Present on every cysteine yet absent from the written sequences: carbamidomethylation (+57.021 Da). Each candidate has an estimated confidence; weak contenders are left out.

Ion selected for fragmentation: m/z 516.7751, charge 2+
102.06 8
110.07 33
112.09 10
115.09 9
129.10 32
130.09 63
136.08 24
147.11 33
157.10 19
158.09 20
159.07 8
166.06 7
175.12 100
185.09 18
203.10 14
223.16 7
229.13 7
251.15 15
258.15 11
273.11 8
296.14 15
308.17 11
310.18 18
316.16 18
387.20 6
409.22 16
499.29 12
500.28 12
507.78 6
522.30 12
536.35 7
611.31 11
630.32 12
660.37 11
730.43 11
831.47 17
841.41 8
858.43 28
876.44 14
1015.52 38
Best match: RSEGLSLDR
Match confidence: 0.99
Could also be: none found
Molecular formula: C41H73N15O16
Theoretical neutral mass: 1031.5360 Da
Share of listed intensity explained: 30%
Stretches of unproven order: S2-E3, G4-S6, L7-D8
Identified fragments:
102.06 8 imm E
110.07 33 unknown
112.09 10 unknown
115.09 9 unknown
129.10 32 unknown
130.09 63 unknown
136.08 24 unknown
147.11 33 unknown
157.10 19 unknown
158.09 20 y1-NH3
159.07 8 unknown
166.06 7 unknown
175.12 100 y1
185.09 18 unknown
203.10 14 unknown
223.16 7 unknown
229.13 7 unknown
251.15 15 unknown
258.15 11 unknown
273.11 8 y2-NH3
296.14 15 unknown
308.17 11 unknown
310.18 18 unknown
316.16 18 unknown
387.20 6 unknown
409.22 16 unknown
499.29 12 unknown
500.28 12 unknown
507.78 6 p-H2O 2+
522.30 12 unknown
536.35 7 unknown
611.31 11 unknown
630.32 12 b6
660.37 11 y6
730.43 11 unknown
831.47 17 unknown
841.41 8 b8-NH3
858.43 28 b8
876.44 14 y8
1015.52 38 unknown

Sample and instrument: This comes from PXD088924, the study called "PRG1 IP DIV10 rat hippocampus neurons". Biological source: Rattus norvegicus. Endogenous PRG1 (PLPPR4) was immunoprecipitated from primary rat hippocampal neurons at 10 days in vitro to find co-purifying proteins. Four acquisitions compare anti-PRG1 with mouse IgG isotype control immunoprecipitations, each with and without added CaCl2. Sample details: material: primary hippocampal neurons, immunoprecipitate; time: 10 days in vitro. Protein digestion was performed with trypsin. The mass spectrometer used for acquisition was Q Exactive HF-X. Processing: isotope clusters collapsed and converted to charge 1; other peaks left as measured.